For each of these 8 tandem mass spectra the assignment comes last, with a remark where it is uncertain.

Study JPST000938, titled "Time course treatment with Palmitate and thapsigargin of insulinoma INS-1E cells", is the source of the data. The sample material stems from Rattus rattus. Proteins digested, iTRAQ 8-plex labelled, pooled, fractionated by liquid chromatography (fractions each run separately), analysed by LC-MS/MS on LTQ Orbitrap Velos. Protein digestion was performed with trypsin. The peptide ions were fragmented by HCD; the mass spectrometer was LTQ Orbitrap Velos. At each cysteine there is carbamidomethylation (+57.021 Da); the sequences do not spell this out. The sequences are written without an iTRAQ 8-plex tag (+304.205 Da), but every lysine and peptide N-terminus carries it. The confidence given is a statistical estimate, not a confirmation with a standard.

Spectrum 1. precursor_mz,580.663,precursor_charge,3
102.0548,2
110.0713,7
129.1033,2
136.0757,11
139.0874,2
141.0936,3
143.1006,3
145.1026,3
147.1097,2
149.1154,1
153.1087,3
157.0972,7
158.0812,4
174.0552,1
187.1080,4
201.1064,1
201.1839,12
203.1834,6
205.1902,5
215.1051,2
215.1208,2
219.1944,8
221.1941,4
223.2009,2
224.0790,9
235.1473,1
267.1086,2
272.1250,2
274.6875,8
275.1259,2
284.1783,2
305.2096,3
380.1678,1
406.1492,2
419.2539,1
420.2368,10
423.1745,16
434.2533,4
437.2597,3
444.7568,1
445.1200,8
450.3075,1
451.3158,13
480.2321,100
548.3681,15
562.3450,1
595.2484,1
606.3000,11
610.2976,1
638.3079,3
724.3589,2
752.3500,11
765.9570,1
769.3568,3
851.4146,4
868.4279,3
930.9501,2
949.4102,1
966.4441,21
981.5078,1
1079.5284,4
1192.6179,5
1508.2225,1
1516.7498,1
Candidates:
1. DW[Dioxidation]NVDLIPK	fairly high, 90%
Bond coverage: 8 of 8; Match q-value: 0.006
Explained peaks: 451.3158 y1 | 548.3681 y2 | 274.6875 y2++ | 420.2368 b1 | 638.3079 b2 | 752.3500 b3 | 851.4146 b4 | 966.4441 b5 | 1079.5284 b6 | 1192.6179 b7 | 949.4102 b5-NH3 | 724.3589 a3 | 305.2096 whole tag

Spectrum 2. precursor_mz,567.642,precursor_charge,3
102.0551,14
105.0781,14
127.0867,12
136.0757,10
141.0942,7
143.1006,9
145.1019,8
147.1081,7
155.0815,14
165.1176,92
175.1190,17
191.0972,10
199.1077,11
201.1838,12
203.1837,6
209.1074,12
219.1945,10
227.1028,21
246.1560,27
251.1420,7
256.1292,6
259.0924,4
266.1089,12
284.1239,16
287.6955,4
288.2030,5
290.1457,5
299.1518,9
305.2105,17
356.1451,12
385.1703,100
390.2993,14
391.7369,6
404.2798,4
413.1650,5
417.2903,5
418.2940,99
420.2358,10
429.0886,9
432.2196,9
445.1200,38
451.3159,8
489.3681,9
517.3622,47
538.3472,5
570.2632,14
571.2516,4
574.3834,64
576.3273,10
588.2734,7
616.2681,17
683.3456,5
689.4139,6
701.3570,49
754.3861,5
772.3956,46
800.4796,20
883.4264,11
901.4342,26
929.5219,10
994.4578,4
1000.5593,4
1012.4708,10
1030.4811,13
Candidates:
1. LVGPEEALSS[Dehydrated]GEAR	low, 45%
2. LVGPEEALS[Dehydrated]SGEAR	low, 45%
Protein: Multifunctional procollagen lysine hydroxylase and glycosyltransferase LH3 (Plod3, Q5U367); Position in protein: 362-375
Explained peaks (first sequence): 175.1190 y1 | 246.1560 y2 | 432.2196 y4 | 588.2734 y6 | 701.3570 y7 | 772.3956 y8 | 901.4342 y9 | 1030.4811 y10 | 418.2940 b1 | 517.3622 b2 | 574.3834 b3 | 800.4796 b5 | 929.5219 b6 | 1000.5593 b7 | 570.2632 y6-H2O | 571.2516 y6-NH3 | 683.3456 y7-H2O | 754.3861 y8-H2O | 883.4264 y9-H2O | 1012.4708 y10-H2O | 390.2993 a1 | 489.3681 a2 | 127.0867 int GP-CO | 155.0815 int GP | 199.1077 int PE-CO | 227.1028 int PE | 259.0924 int EE | 266.1089 int GPE-H2O | 284.1239 int GPE | 356.1451 int PEE | 413.1650 int GPEE | 102.0551 immonium E | 305.2105 whole tag

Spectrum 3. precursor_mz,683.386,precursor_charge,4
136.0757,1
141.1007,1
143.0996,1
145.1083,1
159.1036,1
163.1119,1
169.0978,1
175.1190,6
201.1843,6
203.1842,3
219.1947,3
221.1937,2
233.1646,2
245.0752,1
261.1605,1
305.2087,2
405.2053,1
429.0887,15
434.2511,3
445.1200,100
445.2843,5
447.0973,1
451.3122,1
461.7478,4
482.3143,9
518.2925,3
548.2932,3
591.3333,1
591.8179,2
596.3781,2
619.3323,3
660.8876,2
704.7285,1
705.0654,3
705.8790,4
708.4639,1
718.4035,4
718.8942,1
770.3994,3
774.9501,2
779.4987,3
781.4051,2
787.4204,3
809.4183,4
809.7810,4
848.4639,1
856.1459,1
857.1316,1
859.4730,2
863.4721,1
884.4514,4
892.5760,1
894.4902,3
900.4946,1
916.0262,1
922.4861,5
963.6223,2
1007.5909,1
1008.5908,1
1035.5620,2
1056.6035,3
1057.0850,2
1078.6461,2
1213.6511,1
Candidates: no reliable match

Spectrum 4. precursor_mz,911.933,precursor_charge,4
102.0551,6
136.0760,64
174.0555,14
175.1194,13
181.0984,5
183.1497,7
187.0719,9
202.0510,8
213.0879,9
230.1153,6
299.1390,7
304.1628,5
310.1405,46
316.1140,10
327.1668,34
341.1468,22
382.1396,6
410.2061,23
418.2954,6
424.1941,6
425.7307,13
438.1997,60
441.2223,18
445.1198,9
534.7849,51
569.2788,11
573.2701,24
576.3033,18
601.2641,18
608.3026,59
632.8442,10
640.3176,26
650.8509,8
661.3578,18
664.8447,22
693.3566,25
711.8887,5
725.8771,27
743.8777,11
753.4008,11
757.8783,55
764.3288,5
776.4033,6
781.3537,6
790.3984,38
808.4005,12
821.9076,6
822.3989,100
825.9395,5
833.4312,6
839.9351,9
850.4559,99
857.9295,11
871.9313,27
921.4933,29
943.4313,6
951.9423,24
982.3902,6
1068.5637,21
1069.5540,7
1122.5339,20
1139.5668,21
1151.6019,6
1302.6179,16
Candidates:
1. LRSYEDM[Oxidation]IGEEVPPDQYYW[Dioxidation]APLAQHER	fairly high, 90%
Bond coverage: 18 of 26; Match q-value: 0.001; Protein: Catenin delta 1 (Ctnnd1, A0ABK0LIE1); Position in protein: 318-344
Explained peaks: 175.1194 y1 | 304.1628 y2 | 441.2223 y3 | 569.2788 y4 | 640.3176 y5 | 753.4008 y6 | 850.4559 y7 | 425.7307 y7++ | 921.4933 y8 | 1139.5668 y9 | 1302.6179 y10 | 951.9423 y15++ | 418.2954 b1 | 1068.5637 b6 | 534.7849 b6++ | 608.3026 b7++ | 664.8447 b8++ | 693.3566 b9++ | 757.8783 b10++ | 822.3989 b11++ | 871.9313 b12++ | 424.1941 y3-NH3 | 833.4312 y7-NH3 | 1122.5339 y9-NH3 | 943.4313 y15-NH3++ | 1151.6019 b7-CH4SO | 187.0719 int GE | 213.0879 int PD | 310.1405 int PPD | 316.1140 int GEE | 341.1468 int PDQ | 382.1396 int YW[Dioxidation] | 438.1997 int PPDQ | 601.2641 int PPDQY | 764.3288 int PPDQYY | 102.0551 immonium E | 136.0760 immonium Y | 1069.5540 b6 13C

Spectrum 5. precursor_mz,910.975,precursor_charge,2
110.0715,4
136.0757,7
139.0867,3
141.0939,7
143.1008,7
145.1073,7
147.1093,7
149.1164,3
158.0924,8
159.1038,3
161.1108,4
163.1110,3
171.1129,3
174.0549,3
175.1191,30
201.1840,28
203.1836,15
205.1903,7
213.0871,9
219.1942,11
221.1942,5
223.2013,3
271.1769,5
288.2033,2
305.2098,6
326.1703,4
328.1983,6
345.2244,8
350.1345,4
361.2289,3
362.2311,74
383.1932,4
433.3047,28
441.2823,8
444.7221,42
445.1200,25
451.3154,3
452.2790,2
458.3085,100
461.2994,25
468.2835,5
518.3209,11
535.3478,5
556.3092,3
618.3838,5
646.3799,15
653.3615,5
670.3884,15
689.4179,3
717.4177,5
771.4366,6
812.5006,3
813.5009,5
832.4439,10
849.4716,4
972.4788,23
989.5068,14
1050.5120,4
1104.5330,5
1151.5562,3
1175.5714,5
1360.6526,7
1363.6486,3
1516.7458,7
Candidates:
1. GVGQADW[Dioxidation]TPDLGLR	fairly high, 90%
Bond coverage: 12 of 13; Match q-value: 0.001; Protein: Tankyrase 1 binding protein 1 (Tnks1bp1, D3ZF26); Position in protein: 1253-1266
Explained peaks: 175.1191 y1 | 288.2033 y2 | 345.2244 y3 | 458.3085 y4 | 670.3884 y6 | 771.4366 y7 | 989.5068 y8 | 1104.5330 y9 | 1175.5714 y10 | 1360.6526 y12 | 362.2311 b1 | 461.2994 b2 | 518.3209 b3 | 646.3799 b4 | 717.4177 b5 | 832.4439 b6 | 1050.5120 b7 | 1151.5562 b8 | 1363.6486 b10 | 158.0924 y1-NH3 | 271.1769 y2-NH3 | 328.1983 y3-NH3 | 441.2823 y4-NH3 | 556.3092 y5-NH3 | 653.3615 y6-NH3 | 972.4788 y8-NH3 | 1516.7458 b12-NH3 | 433.3047 a2 | 618.3838 a4 | 689.4179 a5 | 171.1129 int LG | 213.0871 int PD | 326.1703 int PDL | 383.1932 int PDLG | 305.2098 whole tag

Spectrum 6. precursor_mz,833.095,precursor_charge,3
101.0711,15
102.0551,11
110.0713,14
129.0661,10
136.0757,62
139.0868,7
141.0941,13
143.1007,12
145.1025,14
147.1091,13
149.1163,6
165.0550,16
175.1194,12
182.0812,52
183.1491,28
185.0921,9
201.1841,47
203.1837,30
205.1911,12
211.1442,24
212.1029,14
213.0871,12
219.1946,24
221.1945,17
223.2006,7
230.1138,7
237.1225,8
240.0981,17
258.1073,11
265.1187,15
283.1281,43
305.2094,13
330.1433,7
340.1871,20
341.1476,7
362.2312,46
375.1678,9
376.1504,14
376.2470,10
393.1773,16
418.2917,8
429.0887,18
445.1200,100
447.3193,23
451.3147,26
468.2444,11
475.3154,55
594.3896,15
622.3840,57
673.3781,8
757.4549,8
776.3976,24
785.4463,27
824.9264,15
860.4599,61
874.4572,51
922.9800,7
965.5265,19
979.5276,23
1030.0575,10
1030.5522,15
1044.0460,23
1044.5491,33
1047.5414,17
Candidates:
1. GLFYFDNSFRPVPLEQTY	high, 99%
Bond coverage: 13 of 17
Explained peaks: 182.0812 y1 | 283.1281 y2 | 362.2312 b1 | 475.3154 b2 | 622.3840 b3 | 785.4463 b4 | 1047.5414 b6 | 776.3976 b10++ | 824.9264 b11++ | 874.4572 b12++ | 922.9800 b13++ | 979.5276 b14++ | 1044.0460 b15++ | 265.1187 y2-H2O | 393.1773 y3-H2O | 447.3193 a2 | 594.3896 a3 | 757.4549 a4 | 183.1491 int PL-CO | 211.1442 int PL | 212.1029 int QT-H2O | 230.1138 int QT | 240.0981 int EQ-H2O | 258.1073 int EQ | 340.1871 int PLE | 468.2444 int PLEQ | 101.0711 immonium Q | 102.0551 immonium E | 136.0757 immonium Y | 305.2094 whole tag | 1044.5491 b15++ 13C

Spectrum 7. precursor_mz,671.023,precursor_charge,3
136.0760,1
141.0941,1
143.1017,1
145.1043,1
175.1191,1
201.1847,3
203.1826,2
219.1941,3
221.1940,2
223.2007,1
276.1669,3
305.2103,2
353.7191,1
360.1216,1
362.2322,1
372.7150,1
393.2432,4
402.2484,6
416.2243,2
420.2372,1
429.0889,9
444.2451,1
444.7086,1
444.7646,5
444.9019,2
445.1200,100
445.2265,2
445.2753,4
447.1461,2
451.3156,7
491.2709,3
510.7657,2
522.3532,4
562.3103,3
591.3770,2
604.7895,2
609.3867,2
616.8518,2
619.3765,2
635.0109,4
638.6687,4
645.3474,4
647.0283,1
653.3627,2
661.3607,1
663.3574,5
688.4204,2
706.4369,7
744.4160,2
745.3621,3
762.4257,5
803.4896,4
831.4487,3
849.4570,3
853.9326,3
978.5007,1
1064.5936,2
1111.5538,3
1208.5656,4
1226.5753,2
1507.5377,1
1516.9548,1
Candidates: unidentified

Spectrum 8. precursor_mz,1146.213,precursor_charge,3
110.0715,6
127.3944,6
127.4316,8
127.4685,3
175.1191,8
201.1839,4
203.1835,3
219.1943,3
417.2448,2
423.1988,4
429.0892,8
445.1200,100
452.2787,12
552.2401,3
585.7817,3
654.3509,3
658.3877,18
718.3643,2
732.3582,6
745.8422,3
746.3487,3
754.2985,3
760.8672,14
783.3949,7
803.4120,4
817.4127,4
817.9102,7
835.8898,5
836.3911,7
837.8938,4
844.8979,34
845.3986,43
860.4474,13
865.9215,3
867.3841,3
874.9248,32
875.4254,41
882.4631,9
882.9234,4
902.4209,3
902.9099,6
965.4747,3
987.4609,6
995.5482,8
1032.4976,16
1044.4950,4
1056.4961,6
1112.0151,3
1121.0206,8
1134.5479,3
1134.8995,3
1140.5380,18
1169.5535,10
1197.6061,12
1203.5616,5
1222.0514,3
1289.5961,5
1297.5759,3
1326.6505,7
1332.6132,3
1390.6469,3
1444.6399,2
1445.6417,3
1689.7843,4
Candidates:
1. FW[Oxidation]EVISDEHGIDPTGTYHGDSDLQLER	fairly high, 90%
Bond coverage: 19 of 26; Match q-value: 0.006
Explained peaks: 175.1191 y1 | 417.2448 y3 | 658.3877 y5 | 860.4474 y7 | 1032.4976 y9 | 1169.5535 y10 | 1332.6132 y11 | 745.8422 y13++ | 844.8979 y15++ | 902.4209 y16++ | 987.4609 y18++ | 452.2787 b1 | 654.3509 b2 | 783.3949 b3 | 882.4631 b4 | 995.5482 b5 | 1197.6061 b7 | 1326.6505 b8 | 732.3582 b9++ | 760.8672 b10++ | 817.4127 b11++ | 874.9248 b12++ | 1134.5479 b17++ | 835.8898 y15-H2O++ | 836.3911 y15-NH3++ | 1112.0151 y20-NH3++ | 865.9215 b12-H2O++ | 1140.5380 precursor-NH3+++ | 423.1988 int HGID | 110.0715 immonium H | 746.3487 y13++ 13C | 817.9102 b11++ 13C | 845.3986 y15++ 13C | 875.4254 b12++ 13C | 902.9099 y16++ 13C